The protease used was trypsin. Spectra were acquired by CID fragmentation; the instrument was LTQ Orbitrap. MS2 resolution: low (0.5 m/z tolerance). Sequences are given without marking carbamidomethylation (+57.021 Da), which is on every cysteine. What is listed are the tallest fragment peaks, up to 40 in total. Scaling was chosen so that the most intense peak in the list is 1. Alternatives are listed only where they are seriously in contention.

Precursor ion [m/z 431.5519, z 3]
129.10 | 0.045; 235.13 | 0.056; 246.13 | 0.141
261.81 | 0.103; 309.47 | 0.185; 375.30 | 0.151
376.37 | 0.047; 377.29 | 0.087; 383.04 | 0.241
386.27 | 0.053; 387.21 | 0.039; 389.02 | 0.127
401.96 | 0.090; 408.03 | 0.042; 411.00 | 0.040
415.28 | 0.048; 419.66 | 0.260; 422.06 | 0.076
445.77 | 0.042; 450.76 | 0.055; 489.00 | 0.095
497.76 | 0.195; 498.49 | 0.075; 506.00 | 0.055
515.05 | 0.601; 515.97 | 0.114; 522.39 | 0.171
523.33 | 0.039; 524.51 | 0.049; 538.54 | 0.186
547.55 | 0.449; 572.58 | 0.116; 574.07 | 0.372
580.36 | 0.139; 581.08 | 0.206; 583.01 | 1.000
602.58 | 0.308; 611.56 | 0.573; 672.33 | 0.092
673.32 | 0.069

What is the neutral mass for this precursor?
1291.634 Da, obtained as 3 × (m/z − 1.00728).

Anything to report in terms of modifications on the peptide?
None.

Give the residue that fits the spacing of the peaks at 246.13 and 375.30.
The spacing comes out at 129.17. That corresponds to glutamate (E), residue mass 129.04.

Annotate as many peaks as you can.
129.10 (b2) | 246.13 (y2) | 261.81 (y4++) | 375.30 (y3) | 376.37 (y3 isotope) | 377.29 (b9-H2O++) | 386.27 (b9++) | 389.02 (y11+++) | 419.66 (y8++) | 450.76 (b10-H2O++) | 489.00 (y9-H2O++) | 497.76 (y9++) | 522.39 (y4) | 523.33 (y4 isotope) | 524.51 (b11++) | 538.54 (y10-H2O++) | 547.55 (y10++) | 574.07 (y11-H2O++) | 583.01 (y11++) | 602.58 (y12-H2O++) | 611.56 (y12++)

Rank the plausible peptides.
AGAVRDGGSFEAR, 0.99

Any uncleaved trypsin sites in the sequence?
Cleavage did not occur after R5; the total is 1.

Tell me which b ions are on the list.
b2, b9 and b11.

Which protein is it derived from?
Extracellular solute-binding protein (E0H31_24970, A0A8G2MNN2, Rhizobium leguminosarum), residues 393 to 405 (shared; other genes: 1).

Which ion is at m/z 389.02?
You are looking at y11+++ at m/z 389.02, which corresponds to the last 11 residues (AVRDGGSFEAR), charge 3+.